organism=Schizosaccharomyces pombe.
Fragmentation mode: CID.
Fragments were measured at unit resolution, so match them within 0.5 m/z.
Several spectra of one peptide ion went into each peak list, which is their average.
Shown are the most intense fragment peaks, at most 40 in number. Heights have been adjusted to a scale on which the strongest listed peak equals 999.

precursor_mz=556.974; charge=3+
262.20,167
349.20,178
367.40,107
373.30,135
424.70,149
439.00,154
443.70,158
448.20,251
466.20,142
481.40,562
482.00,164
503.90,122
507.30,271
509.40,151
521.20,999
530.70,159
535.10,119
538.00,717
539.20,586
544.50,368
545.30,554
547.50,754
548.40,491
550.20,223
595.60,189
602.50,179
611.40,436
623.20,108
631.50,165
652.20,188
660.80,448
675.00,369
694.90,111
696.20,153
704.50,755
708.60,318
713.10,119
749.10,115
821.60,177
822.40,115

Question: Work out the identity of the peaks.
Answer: 262.20 y2 +SR; 349.20 y3 +S; 448.20 y4 +V; 595.60 y5 +F; 708.60 y6 +I; 821.60 y7 +L; 509.40 y9^2 +PV; 424.70 b8^2; 481.40 b9^2 +L; 538.00 b10^2 +I; 611.40 b11^2 +F; 660.80 b12^2 +V; 704.50 b13^2 +S; 602.50 b11-H2O^2; 652.20 b6 or b12-H2O^2; 822.40 y7 isotope

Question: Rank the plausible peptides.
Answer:
#1 THSPTQPVLIFVSSR	99%

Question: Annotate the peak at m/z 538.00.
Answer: m/z 538.00 represents b10^2, namely the first 10 residues (THSPTQPVLI), charge 2+.

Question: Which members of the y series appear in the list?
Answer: y2, y3, y4, y5, y6, y7 and y9.